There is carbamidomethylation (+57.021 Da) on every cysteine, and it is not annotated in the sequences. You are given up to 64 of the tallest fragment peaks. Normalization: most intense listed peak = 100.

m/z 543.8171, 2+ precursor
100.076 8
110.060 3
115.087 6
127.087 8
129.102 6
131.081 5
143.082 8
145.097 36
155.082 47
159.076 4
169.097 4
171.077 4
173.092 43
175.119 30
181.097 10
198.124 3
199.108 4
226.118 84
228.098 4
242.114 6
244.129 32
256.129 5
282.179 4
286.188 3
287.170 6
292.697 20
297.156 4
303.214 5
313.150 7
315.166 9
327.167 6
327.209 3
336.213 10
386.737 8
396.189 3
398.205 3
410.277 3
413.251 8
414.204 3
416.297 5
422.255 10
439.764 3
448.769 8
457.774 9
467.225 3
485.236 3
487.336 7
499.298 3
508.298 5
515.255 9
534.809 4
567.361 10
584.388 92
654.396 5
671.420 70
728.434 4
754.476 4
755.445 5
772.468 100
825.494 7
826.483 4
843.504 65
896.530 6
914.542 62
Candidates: {"ATAATSPALKR": "very strong, 99%"}
Mass error: +0.3 ppm
Cleavages seen: 10 of 10
Stretches of unproven order: none
Annotation:
100.076 8 none
110.060 3 none
115.087 6 AA-CO internal
127.087 8 none
129.102 6 none
131.081 5 none
143.082 8 AA internal
145.097 36 a2
155.082 47 b2-H2O
159.076 4 none
169.097 4 PA internal
171.077 4 none
173.092 43 b2
175.119 30 y1
181.097 10 none
198.124 3 none
199.108 4 none
226.118 84 b3-H2O
228.098 4 none
242.114 6 none
244.129 32 b3
256.129 5 SPA internal
282.179 4 PAL internal
286.188 3 y2-NH3
287.170 6 a4
292.697 20 y5++
297.156 4 b4-H2O
303.214 5 y2
313.150 7 none
315.166 9 b4
327.167 6 none
327.209 3 y6-H2O++
336.213 10 y6++
386.737 8 y7++
396.189 3 none
398.205 3 b5-H2O
410.277 3 PALK internal
413.251 8 y8-H2O++
414.204 3 none
416.297 5 y3
422.255 10 y8++
439.764 3 none
448.769 8 y9-H2O++
457.774 9 y9++
467.225 3 none
485.236 3 b6-H2O
487.336 7 y4
499.298 3 y10-H2O++
508.298 5 y10++
515.255 9 none
534.809 4 parent-H2O++
567.361 10 y5-NH3
584.388 92 y5
654.396 5 y6-NH3
671.420 70 y6
728.434 4 none
754.476 4 none
755.445 5 y7-NH3
772.468 100 y7
825.494 7 y8-H2O
826.483 4 y8-NH3
843.504 65 y8
896.530 6 y9-H2O
914.542 62 y9

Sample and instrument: Sample conditions: run type: standard. The experiment used HCD for fragmentation. Origin: chemical peptide synthesis.